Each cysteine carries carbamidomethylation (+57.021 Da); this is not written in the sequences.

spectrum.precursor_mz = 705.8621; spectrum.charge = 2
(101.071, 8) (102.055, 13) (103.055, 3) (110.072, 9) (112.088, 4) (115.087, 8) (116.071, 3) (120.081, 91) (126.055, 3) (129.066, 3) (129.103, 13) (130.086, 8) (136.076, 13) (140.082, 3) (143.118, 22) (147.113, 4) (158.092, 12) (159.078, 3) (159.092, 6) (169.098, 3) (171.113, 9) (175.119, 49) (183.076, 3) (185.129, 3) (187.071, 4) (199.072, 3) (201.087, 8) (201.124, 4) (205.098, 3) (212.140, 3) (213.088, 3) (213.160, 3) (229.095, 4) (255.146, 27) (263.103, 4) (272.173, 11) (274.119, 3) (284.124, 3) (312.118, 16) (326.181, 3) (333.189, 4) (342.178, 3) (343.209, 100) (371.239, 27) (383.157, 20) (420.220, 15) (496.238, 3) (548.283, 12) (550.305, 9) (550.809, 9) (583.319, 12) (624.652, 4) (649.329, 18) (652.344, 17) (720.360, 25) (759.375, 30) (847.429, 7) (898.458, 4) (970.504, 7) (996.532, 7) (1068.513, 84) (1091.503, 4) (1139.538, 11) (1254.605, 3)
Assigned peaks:
101.07	imm(Q)
102.06	imm(E)
112.09	imm(R-NH3)
120.08	imm(F)
158.09	y1-NH3
159.08	int. DA-CO
169.10	int. AP
175.12	y1
183.08	b2
185.13	int. AL
187.07	int. DA
201.09	int. AE
205.10	int. FG
255.15	y2-NH3
272.17	y2
284.12	a3
312.12	b3
326.18	y3-NH3
343.21	y3
383.16	b4
496.24	b5
550.31	y10++
550.81	y10++ M+1
652.34	b6
759.38	y7
898.46	y8-NH3
1068.51	b10
1139.54	b11
Top hit: (-17.03)-QAEALRPFGDAPR
Est. probability: 99%
Mods: cyclisation to pyroglutamate on the N-terminus; Formula: C62H95N19O19; Protein: Glypican-1 (Gpc1, Q9QZF2); Protein's organism: Mus musculus

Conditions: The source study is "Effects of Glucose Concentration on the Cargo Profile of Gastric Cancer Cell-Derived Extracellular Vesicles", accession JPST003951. Organism(s): Mus musculus. Experimental condition: strain: GAN-KP gastric cancer cells; material: extracellular vesicles from conditioned medium. Digestion enzyme: trypsin. The measurements were made on Q Exactive.